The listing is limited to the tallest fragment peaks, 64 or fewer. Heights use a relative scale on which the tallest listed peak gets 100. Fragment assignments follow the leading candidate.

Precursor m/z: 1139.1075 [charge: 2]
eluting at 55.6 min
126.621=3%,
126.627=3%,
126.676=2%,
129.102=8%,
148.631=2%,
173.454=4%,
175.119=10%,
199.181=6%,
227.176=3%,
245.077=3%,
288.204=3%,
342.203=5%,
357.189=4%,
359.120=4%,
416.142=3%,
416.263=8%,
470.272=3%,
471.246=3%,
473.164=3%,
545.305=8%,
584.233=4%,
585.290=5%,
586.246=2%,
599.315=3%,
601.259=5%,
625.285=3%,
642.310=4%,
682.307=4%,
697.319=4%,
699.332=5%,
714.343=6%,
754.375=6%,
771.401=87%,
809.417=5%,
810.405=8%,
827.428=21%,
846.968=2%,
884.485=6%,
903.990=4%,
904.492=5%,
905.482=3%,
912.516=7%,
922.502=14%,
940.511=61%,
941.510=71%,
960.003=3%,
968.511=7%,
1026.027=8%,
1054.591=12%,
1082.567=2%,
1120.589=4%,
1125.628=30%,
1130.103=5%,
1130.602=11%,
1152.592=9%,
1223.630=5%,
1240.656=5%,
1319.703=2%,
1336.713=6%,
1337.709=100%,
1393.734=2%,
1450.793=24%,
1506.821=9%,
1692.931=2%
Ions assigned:
- y1, 175.119
- a2, 199.181
- b2, 227.176
- internal-DE, 245.077
- y2, 288.204
- b3, 342.203
- internal-NGGK, 357.189
- internal-DEN, 359.120
- internal-DENG, 416.142
- y3, 416.263
- b4, 471.246
- y4, 545.305
- b5, 585.290
- b6-NH3, 625.285
- b6, 642.310
- b7-NH3, 682.307
- b7, 699.332
- y6-NH3, 754.375
- y6, 771.401
- b8-H2O, 809.417
- b8-NH3, 810.405
- b8, 827.428
- y16(2+), 846.968
- y7, 884.485
- y17(2+), 903.990
- y17(2+) M+1, 904.492
- a9, 912.516
- b9-H2O, 922.502
- b9, 940.511
- y8, 941.510
- y18-NH3(2+), 960.003
- y18(2+), 968.511
- y19(2+), 1026.027
- y9, 1054.591
- y20(2+), 1082.567
- y10, 1125.628
- parent-H2O(2+), 1130.103
- parent-NH3(2+), 1130.602
- b11, 1152.592
- b12, 1223.630
- y11, 1240.656
- b13, 1336.713
- y12, 1337.709
- b14, 1393.734
- y13, 1450.793
- b15, 1506.821
- y16, 1692.931
Call: IIDENGGKLPDAIGIPEEQLR (almost certain)
Mods: none
Theoretical neutral mass: 2276.2012 Da
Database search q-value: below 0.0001
Precursor neutral mass: 2276.200 Da

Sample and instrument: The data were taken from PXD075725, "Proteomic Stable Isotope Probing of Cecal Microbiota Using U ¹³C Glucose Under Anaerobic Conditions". Sample details: organism: mouse cecal microbiota; treatment: 100% U-13C glucose labelling; medium: deoxygenated M9 medium with 0.3 g/L sodium thioglycolate; setting: anaerobic incubation. Digestion enzyme: trypsin. Acquisition details: instrument Orbitrap Fusion Lumos, fragmentation HCD.